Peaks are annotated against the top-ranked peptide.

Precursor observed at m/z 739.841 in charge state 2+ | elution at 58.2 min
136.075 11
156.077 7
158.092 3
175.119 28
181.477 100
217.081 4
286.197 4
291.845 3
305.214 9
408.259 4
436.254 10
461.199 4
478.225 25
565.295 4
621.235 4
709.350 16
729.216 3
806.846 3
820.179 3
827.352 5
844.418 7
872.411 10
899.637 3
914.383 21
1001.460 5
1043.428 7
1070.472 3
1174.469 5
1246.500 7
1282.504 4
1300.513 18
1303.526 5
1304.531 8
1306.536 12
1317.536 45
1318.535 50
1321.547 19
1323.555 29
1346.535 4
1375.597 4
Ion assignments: y1 +R at 175.119; y4 +SSE at 478.225; y7 +GYE at 827.352; y8 +S at 914.383; y9 +E at 1043.428; b1 +(+304.21)-M at 436.254; b2 +E at 565.295; b4 +SG at 709.350; b5 +Y at 872.411; b6 +E at 1001.460; y1-NH3 at 158.092; y4-NH3 at 461.199; b7-H2O at 1070.472; a1 at 408.259; a5 at 844.418; immonium Y at 136.075; intact tag at 305.214
Likeliest peptide: (+304.21)-MESGYESSER
Confidence: confident
Elemental formula: C54[13C]7H96N14[15N]2O24S
Theoretical neutral mass: 1477.6680 Da
Explained intensity: 33%
Bond coverage: 7 of 9
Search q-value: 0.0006
Precursor neutral mass: 1477.667 Da
Order not fixed by the main ion series: S7-E9

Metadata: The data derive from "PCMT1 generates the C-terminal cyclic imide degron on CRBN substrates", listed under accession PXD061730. The study's record names Homo sapiens and Mus musculus. Sample details: run type: fraction series; material: hippocampus; tmt channels: wild type and Crbn knockout mice (4 each); fraction: 4. The digestion used trypsin. Data were collected with HCD fragmentation on Orbitrap Eclipse.